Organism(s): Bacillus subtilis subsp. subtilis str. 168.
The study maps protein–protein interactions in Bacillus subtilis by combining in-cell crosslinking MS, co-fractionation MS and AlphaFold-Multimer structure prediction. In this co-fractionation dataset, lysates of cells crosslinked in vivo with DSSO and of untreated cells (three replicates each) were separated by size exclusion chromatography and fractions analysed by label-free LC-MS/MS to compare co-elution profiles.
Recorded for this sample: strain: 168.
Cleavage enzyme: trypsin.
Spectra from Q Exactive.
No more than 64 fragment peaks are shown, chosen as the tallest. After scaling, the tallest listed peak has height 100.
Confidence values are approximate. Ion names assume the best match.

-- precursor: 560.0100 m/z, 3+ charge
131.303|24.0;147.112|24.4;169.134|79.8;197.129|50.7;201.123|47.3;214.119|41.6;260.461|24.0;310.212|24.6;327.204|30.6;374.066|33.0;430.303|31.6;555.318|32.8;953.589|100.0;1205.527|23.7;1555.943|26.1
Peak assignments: y1 +K (147.112), y4 +GIL (430.303), y9 (953.589), b5 (555.318), a2 (201.123), int. PVI (310.212), int. IVN (327.204)
Proposed peptide: EVIVNVAPVIVDGILK - 90%
Modified residues: none; Elemental formula: C78H136N18O22; Calculated monoisotopic mass: 1677.0077 Da; Mass error: +0.3 ppm; Explained intensity: 49%; Cleavages seen: 4 of 15; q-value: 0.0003; Neutral mass: 1677.008 Da